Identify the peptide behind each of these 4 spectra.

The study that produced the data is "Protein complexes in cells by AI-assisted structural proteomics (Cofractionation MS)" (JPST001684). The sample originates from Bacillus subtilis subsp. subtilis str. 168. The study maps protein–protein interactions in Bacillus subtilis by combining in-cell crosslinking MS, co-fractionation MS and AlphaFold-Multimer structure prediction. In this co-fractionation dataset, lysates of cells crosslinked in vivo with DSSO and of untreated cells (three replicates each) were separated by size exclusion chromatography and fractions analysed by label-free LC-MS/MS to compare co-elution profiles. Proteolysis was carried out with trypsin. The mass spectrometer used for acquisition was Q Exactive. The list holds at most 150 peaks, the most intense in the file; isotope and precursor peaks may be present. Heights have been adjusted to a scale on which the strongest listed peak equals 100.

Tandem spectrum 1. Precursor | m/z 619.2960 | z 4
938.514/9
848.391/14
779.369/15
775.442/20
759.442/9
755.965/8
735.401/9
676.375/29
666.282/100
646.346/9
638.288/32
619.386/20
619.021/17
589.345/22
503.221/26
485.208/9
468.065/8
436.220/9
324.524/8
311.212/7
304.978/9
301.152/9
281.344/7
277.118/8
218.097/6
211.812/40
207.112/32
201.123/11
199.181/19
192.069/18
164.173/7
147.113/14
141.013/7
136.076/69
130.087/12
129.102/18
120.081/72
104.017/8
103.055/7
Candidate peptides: {"RSDGSYISFDENAC[+71.0371]VIIRDDK": 0.90}
Protein match: Large ribosomal subunit protein uL14 (rplN, P12875); Neutral mass: 2473.155 Da
Marked peaks: 147.113 (y1), 646.346 (y5), 759.442 (y6), 848.391 (y14^2+), 503.221 (b5), 666.282 (b6), 779.369 (b7), 129.102 (y1-H2O), 130.087 (y1-NH3), 485.208 (b5-H2O), 638.288 (a6), 201.123 (int. IS), 120.081 (immonium F), 136.076 (immonium Y)

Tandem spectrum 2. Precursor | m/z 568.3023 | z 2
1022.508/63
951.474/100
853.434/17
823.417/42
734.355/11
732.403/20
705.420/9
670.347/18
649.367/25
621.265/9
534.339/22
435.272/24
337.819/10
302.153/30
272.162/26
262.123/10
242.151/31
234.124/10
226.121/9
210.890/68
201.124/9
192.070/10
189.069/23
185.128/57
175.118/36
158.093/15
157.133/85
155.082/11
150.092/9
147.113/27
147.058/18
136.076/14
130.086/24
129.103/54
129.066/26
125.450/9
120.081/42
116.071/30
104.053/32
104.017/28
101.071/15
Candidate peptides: {"IAGAC[+71.0371]DVFIR": 0.90}
Protein match: Maltose-6'-phosphate glucosidase (glvA, P54716); Neutral mass: 1134.590 Da
Marked peaks: 175.118 (y1), 435.272 (y3), 534.339 (y4), 649.367 (y5), 823.417 (y6), 951.474 (y8), 1022.508 (y9), 185.128 (b2), 242.151 (b3), 158.093 (y1-NH3), 157.133 (a2), 101.071 (int. AG-CO), 129.066 (int. AG), 120.081 (immonium F)

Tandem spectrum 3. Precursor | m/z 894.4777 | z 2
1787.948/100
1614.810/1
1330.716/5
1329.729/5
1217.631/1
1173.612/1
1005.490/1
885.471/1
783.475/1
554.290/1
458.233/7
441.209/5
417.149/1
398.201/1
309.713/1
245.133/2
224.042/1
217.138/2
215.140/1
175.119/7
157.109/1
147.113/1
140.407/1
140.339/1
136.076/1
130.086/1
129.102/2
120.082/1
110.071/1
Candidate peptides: {"MLVDRFNELVIPGER": 0.90}
PTMs: none; Calculated monoisotopic mass: 1786.9400 Da; Bond coverage: 7 of 14; Protein match: Uncharacterized ABC transporter ATP-binding protein YfmR (yfmR, O06476); Neutral mass: 1786.941 Da
Marked peaks: 175.119 (y1), 458.233 (y4), 783.475 (y7), 1173.612 (y10), 1329.729 (y11), 245.133 (b2), 1005.490 (b8), 1217.631 (b10), 1330.716 (b11), 157.109 (y1-H2O), 554.290 (y5-NH3), 217.138 (a2), 885.471 (precursor-H2O^2+), 1787.948 (precursor), 120.082 (immonium F)

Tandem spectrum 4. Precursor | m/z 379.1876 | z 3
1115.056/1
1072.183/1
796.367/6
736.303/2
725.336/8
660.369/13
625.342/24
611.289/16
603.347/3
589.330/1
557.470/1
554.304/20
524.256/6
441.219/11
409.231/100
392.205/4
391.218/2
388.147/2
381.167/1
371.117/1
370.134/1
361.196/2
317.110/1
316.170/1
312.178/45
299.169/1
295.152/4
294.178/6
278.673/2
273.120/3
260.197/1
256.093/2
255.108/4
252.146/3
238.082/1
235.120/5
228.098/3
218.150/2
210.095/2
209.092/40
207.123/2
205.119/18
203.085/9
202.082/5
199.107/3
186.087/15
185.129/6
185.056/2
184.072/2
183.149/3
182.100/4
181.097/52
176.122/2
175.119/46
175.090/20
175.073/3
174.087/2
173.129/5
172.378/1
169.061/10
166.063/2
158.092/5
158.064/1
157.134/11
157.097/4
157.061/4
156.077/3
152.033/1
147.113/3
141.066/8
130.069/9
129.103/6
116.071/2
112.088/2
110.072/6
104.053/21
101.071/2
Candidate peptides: {"EPIANSDPHR": 0.99}
PTMs: none; Calculated monoisotopic mass: 1134.5418 Da; Bond coverage: 7 of 9; Protein match: Sucrose-6-phosphate hydrolase (sacA, P07819); Neutral mass: 1134.541 Da
Marked peaks: 175.119 (y1), 312.178 (y2), 409.231 (y3), 205.119 (y3^2+), 524.256 (y4), 611.289 (y5), 725.336 (y6), 796.367 (y7), 158.092 (y1-NH3), 295.152 (y2-NH3), 391.218 (y3-H2O), 392.205 (y3-NH3), 209.092 (b2-H2O), 199.107 (a2), 157.134 (int. IA-CO), 174.087 (int. NS-CO), 184.072 (int. NS-H2O), 185.129 (int. IA), 186.087 (int. AN), 202.082 (int. NS), 207.123 (int. PH-CO), 235.120 (int. PH), 255.108 (int. ANS-H2O), 273.120 (int. ANS), 299.169 (int. IAN), 317.110 (int. NSD), 388.147 (int. ANSD), 110.072 (immonium H), 112.088 (immonium R-NH3), 176.122 (y1 M+1), 210.095 (b2-H2O M+1)